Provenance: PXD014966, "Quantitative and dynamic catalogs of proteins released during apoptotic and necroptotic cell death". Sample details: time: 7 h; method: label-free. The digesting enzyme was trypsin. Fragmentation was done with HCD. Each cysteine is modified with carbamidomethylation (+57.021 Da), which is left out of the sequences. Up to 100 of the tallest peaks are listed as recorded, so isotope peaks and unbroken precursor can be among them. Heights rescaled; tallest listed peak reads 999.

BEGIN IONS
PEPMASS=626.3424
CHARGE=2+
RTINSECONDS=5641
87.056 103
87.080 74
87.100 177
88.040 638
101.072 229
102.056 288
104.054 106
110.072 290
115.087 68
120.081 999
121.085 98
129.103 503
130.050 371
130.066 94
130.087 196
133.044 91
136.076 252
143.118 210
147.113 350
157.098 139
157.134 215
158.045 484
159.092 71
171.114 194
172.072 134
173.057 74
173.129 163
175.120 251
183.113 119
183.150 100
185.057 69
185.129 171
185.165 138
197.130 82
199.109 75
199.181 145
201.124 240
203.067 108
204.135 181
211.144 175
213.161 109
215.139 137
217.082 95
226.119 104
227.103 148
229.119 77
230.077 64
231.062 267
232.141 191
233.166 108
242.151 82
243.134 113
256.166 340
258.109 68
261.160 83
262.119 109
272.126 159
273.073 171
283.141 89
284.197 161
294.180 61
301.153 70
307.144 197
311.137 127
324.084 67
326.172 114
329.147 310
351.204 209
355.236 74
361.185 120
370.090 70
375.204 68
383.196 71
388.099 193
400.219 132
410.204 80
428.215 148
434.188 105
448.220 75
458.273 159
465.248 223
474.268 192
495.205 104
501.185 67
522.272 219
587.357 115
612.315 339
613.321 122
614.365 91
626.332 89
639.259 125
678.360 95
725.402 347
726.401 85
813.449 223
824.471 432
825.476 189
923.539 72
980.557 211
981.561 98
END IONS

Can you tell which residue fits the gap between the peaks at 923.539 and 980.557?
The separation is 57.018, consistent with glycine (G) at residue mass 57.021.

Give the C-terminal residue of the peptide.
Lysine (K).

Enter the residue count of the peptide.
Residue count: 12.

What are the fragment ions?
[(87.06, "imm(N)"), (120.08, "imm(F)"), (121.09, "imm(F) M+1"), (129.10, "y1-H2O"), (130.09, "y1-NH3"), (147.11, "y1"), (173.06, "b2"), (204.14, "y2"), (256.17, "VGV internal"), (272.13, "b3"), (301.15, "a4"), (311.14, "b4-H2O"), (329.15, "b4"), (351.20, "y3"), (355.24, "VGVV internal"), (375.20, "LFN internal"), (400.22, "a5"), (410.20, "b5-H2O"), (428.22, "b5"), (448.22, "y4-NH3"), (465.25, "y4"), (522.27, "LFNF internal"), (612.32, "y5"), (613.32, "y5 M+1"), (725.40, "y6"), (726.40, "y6 M+1"), (824.47, "y7"), (825.48, "y7 M+1"), (923.54, "y8"), (980.56, "y9"), (981.56, "y9 M+1")]

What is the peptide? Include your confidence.
1. GN(+0.98)VGVVLFNFGK (98%)

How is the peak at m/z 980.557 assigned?
m/z 980.557 is labelled y9, which refers to the last 9 residues (GVVLFNFGK), charge 1+.

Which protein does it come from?
Deoxyuridine 5'-triphosphate nucleotidohydrolase, mitochondrial (DUT, P33316), residues 195 to 206.